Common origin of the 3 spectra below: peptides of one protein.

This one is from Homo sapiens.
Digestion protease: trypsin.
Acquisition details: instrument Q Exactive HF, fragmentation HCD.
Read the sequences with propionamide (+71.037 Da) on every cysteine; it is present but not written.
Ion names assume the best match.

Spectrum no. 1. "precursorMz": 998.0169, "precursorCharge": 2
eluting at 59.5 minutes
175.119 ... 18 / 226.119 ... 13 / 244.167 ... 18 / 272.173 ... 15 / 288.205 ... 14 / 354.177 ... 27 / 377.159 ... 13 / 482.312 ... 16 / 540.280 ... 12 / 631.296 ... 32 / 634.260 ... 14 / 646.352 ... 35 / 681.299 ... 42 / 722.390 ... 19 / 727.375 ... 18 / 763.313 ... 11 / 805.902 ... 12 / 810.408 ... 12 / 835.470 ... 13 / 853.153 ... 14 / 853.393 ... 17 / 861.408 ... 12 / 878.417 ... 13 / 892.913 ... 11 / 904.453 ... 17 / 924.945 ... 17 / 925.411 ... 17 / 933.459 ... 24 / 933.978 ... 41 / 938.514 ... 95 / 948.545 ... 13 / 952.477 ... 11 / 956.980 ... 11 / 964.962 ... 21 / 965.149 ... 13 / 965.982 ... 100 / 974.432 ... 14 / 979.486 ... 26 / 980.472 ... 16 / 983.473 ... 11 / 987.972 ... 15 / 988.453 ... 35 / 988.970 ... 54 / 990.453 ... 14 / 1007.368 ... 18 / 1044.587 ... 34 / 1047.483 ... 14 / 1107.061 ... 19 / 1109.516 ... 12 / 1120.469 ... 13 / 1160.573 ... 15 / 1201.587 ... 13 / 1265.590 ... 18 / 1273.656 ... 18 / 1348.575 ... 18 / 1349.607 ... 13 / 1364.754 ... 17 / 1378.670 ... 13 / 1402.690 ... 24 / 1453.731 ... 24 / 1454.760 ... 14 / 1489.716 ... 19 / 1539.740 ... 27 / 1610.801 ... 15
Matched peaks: {"y5": 631.296, "b7": 722.390, "y13++": 805.902, "b8": 835.470, "b16++": 924.945, "b9": 948.545, "y8": 1047.483, "y9": 1160.573, "y10": 1273.656, "b12": 1364.754, "y11": 1402.690, "y12": 1539.740, "y13": 1610.801}
Top hit: ALTVAHELLCNKPEEEK [0.99]

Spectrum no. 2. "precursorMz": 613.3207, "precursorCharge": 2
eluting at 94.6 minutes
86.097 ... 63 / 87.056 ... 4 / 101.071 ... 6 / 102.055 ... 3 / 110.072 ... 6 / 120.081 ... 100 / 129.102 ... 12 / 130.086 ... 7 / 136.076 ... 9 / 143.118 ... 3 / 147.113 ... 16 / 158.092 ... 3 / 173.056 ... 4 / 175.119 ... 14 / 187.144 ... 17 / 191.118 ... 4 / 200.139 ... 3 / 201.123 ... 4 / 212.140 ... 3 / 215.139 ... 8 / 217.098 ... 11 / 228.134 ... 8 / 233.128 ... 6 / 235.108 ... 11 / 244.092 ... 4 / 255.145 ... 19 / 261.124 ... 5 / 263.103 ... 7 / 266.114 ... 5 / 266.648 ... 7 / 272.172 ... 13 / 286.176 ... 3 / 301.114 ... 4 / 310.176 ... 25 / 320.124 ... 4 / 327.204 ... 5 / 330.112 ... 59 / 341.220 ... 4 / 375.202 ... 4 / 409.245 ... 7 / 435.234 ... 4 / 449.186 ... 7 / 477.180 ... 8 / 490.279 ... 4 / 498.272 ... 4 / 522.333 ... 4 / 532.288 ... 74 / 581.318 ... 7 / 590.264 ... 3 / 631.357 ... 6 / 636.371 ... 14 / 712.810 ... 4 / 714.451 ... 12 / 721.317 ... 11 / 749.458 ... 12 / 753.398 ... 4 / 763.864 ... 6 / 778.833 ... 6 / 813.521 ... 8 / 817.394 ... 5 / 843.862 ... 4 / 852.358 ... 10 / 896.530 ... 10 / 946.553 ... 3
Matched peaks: {"imm(L/I)": 86.097, "imm(N)": 87.056, "imm(Q)": 101.071, "imm(F)": 120.081, "y1-H2O": 129.102, "y1-NH3": 130.086, "imm(Y)": 136.076, "y1": 147.113, "int. LN-CO": 200.139, "int. LN": 228.134, "b3-CH4SO": 266.114, "y2": 310.176, "int. NLV": 327.204, "b3": 330.112, "int. LNL": 341.220, "int. FLN": 375.202, "y3": 409.245, "a4": 449.186, "b4": 477.180, "y4": 522.333, "parent-CH4SO++": 581.318, "b5": 590.264, "y5": 636.371, "y6": 749.458, "b7-CH4SO": 753.398, "b7": 817.394, "y7": 896.530}
Top hit: (-17.03)-QAM(+15.99)FLNLVYK [0.99]

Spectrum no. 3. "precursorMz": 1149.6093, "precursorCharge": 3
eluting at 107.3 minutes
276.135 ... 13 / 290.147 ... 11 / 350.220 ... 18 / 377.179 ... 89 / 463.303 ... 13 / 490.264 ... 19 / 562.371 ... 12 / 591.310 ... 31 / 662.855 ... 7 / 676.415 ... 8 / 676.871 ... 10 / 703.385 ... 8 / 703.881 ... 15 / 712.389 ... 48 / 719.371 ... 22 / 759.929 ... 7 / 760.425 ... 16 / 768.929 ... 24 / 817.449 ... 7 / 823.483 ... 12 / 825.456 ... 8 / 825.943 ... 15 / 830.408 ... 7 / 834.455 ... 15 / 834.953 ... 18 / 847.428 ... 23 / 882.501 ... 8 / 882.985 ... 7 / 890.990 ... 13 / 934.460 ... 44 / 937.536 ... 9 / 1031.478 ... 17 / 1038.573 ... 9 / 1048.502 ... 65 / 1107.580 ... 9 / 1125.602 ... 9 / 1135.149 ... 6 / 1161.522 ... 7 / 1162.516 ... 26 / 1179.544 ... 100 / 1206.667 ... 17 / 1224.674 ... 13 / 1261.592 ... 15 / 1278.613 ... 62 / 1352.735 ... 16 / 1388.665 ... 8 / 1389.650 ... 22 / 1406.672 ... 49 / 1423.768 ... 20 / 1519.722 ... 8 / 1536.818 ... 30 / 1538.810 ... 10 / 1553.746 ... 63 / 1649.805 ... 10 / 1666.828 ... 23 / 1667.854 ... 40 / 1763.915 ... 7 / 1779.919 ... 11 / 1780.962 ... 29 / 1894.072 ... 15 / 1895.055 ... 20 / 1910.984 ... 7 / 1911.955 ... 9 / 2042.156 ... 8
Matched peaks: {"int. FQ": 276.135, "y2": 290.147, "b3": 350.220, "y3": 377.179, "b4": 463.303, "y4": 490.264, "b5": 562.371, "y5": 591.310, "b6": 676.415, "b12++": 676.871, "b13-H2O++": 703.385, "b13-NH3++": 703.881, "b13++": 712.389, "y6": 719.371, "b14-H2O++": 759.929, "b14-NH3++": 760.425, "b14++": 768.929, "b7": 823.483, "b15-H2O++": 825.456, "b15-NH3++": 825.943, "y7-NH3": 830.408, "b15++": 834.455, "b15++ 13C": 834.953, "y7": 847.428, "b16++": 890.990, "y8": 934.460, "b8": 937.536, "y9-NH3": 1031.478, "b9": 1038.573, "y9": 1048.502, "b10": 1125.602, "y10-H2O": 1161.522, "y10-NH3": 1162.516, "y10": 1179.544, "b11-H2O": 1206.667, "b11": 1224.674, "y11-NH3": 1261.592, "y11": 1278.613, "b12": 1352.735, "y12-H2O": 1388.665, "y12-NH3": 1389.650, "y12": 1406.672, "b13": 1423.768, "y13": 1553.746, "y14-NH3": 1649.805, "y14": 1666.828, "y15": 1779.919, "b17": 1894.072}
Top hit: VLHIVNFNTSVQALMLLFQVMNSQQTISDR [0.99]

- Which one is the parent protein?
  CCAAT/enhancer-binding protein zeta (CEBPZ, Q03701).

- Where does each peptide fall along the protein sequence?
  ALTVAHELLCNKPEEEK (365-381), VLHIVNFNTSVQALMLLFQVMNSQQTISDR (514-543), QAMFLNLVYK (563-572).

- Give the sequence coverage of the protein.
  Coverage by residue: 57 of 1054 (5%).